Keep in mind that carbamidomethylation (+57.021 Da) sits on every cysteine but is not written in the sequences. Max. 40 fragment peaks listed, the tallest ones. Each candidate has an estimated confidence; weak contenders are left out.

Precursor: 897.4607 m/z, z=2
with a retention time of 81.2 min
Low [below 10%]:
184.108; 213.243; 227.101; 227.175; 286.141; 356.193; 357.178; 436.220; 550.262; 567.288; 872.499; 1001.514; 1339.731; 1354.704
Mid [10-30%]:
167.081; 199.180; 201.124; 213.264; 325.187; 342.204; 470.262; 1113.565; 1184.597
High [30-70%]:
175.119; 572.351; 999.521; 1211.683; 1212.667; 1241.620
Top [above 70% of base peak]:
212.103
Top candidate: DIPNLGANPTNDGNLIR
How sure: 0.90
Not ruled out: -
PTMs: none; Molecular formula: C75H124N24O27; Error: +0.0 ppm; Share of listed intensity explained: 44%; Measured neutral mass: 1792.907 Da; Order not shown by the fragments: D1-N4, P9-D12, G13-I16
Peak identities:
y1: 175.119
a2: 201.124
int(IPN): 325.187
int(NLGA): 356.193
int(PNLGAN): 567.288
y5: 572.351
y9: 999.521
y10: 1113.565
y11: 1184.597
y12: 1241.620
y13: 1354.704

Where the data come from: This sample is of Microbacterium sp. LEw-1055 origin. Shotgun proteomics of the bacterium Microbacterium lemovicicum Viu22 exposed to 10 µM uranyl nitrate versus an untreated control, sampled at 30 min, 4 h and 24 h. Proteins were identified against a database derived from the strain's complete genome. Sample details: strain: Viu22. Protease: trypsin. Recorded on Q Exactive HF.